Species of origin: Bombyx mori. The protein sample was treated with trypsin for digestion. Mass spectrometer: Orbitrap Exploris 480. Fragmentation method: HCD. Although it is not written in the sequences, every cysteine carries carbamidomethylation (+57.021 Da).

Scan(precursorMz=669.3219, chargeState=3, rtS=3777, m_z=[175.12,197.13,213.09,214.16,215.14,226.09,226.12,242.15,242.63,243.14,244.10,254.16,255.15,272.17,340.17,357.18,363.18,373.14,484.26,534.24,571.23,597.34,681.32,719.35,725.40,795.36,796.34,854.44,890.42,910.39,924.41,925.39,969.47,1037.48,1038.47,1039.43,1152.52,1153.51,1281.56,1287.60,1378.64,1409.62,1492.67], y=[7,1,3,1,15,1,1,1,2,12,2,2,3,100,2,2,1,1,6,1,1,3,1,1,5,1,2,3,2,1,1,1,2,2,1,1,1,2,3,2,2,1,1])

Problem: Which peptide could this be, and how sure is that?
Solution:
1. LENPQHGNFN[+0.9840]EQLPDPR (98%)

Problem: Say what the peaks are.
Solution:
ion	m/z
y1	175.12
y2	272.17
y4	484.26
y4(2+)	242.63
y5	597.34
y6	725.40
y7	854.44
y8	969.47
y11	1287.60
b2	243.14
b3	357.18
b6	719.35
b8	890.42
b9	1037.48
b10	1152.52
b11	1281.56
b12	1409.62
y2-H2O	254.16
y2-NH3	255.15
a2	215.14
int(PD)	213.09
int(QL-CO)	214.16
int(EN-H2O)	226.09
int(PQ)	226.12
int(QL)	242.15
int(EN)	244.10
int(NPQ)	340.17
int(PQH)	363.18
int(N[+0.9840]EQ)	373.14
int(PQHGN)	534.24
int(PQHGNF)	681.32

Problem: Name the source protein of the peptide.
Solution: Vitellogenin (VG, Q27309), residues 80 to 96; number of other genes with the same peptide: 1.

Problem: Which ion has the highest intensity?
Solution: The peak at m/z 272.17 comes from y2, that is, the last 2 residues (PR), charge 1+.

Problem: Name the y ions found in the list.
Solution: y1, y2, y4, y5, y6, y7, y8 and y11.